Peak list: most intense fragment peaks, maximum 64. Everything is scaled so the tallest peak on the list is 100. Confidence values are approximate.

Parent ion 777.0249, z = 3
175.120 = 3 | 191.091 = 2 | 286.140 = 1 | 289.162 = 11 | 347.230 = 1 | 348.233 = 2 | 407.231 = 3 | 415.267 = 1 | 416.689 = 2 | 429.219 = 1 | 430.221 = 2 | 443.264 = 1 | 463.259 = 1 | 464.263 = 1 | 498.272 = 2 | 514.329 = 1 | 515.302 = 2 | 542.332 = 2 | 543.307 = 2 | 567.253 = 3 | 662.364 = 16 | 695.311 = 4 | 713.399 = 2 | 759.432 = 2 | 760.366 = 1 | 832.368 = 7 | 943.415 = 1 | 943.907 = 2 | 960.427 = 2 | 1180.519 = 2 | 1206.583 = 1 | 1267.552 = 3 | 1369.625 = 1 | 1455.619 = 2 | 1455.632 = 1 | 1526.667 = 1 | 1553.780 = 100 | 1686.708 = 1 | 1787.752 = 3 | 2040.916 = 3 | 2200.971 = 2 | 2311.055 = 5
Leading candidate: KGGTVVTC[Carbamidomethyl]ASTSGYQHQYDNR
Match confidence: 99%
Modified residues: carbamidomethylation on C8
Elemental formula: C96H149N31O35S
Monoisotopic mass: 2328.0553 Da
Share of listed intensity explained: 28%
Cleavages seen: 15 of 20
Precursor neutral mass: 2328.053 Da
Order taken from the database: G2-V5, S10-T11, Y18-D19
Ion assignments: {"289.16": "y2", "832.37": "y6", "695.31": "y5", "1267.55": "y10", "567.25": "y4", "1787.75": "y15", "175.12": "y1", "2040.92": "b19", "416.69": "y6++", "1180.52": "y9", "542.33": "b6", "1455.62": "y12", "960.43": "y7", "2200.97": "y20", "943.91": "y16++", "415.27": "a5", "1686.71": "y14", "429.22": "b9-NH3++", "443.26": "b5", "943.42": "y7-NH3", "1526.67": "y13", "1206.58": "b13"}

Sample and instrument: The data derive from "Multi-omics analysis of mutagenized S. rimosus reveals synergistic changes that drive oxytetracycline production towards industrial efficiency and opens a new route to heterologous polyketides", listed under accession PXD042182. Sample: Streptomyces rimosus subsp. rimosus. Experimental condition: material: cells. Proteolysis was carried out with trypsin. For these measurements the instrument was Q Exactive HF. Processing: isotope clusters collapsed and converted to charge 1; other peaks left as measured.